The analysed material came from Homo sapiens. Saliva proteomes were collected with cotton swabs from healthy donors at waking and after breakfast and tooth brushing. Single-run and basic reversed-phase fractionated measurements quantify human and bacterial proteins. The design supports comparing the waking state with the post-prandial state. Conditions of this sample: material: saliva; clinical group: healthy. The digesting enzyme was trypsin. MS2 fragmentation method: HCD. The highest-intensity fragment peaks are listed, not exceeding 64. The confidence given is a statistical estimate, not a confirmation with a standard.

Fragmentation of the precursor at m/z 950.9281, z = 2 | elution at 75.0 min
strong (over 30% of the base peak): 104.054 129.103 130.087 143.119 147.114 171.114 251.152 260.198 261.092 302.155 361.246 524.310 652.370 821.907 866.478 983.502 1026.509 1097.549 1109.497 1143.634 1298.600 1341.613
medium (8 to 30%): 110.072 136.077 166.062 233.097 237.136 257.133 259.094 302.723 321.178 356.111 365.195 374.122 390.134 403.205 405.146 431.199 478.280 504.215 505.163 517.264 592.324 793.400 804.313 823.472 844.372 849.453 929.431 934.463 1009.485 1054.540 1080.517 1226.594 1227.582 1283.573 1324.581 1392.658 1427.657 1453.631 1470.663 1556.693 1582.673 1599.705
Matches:
1. GIMEEDEAC[+57.0215]GRQ[+0.9840]YTLK (favoured, 75%)
2. GIMEEDEAC[+57.0215]GR[+0.9840]QYTLK (outside chance, 20%)
The fragments leave the site open.
Measured neutral mass: 1899.842 Da
Annotated peaks for the leading candidate:
immonium M	104.054
y1-H2O	129.103
y1-NH3	130.087
immonium Y	136.077
a2	143.119
y1	147.114
b2	171.114
internal ME-CO	233.097
internal EE	259.094
y2	260.198
internal ME	261.092
b3	302.155
internal EED-H2O	356.111
y3	361.246
internal EED	374.122
internal MEE	390.134
a4	403.205
b4	431.199
internal MEED	505.163
y4	524.310
b7	804.313
y7-NH3	849.453
y7	866.478
y8-NH3	1009.485
y8	1026.509
y9-NH3	1080.517
y9	1097.549
y10	1226.594
y11-NH3	1324.581
y11	1341.613
y12-NH3	1453.631
y12	1470.663
y13-NH3	1582.673
y13	1599.705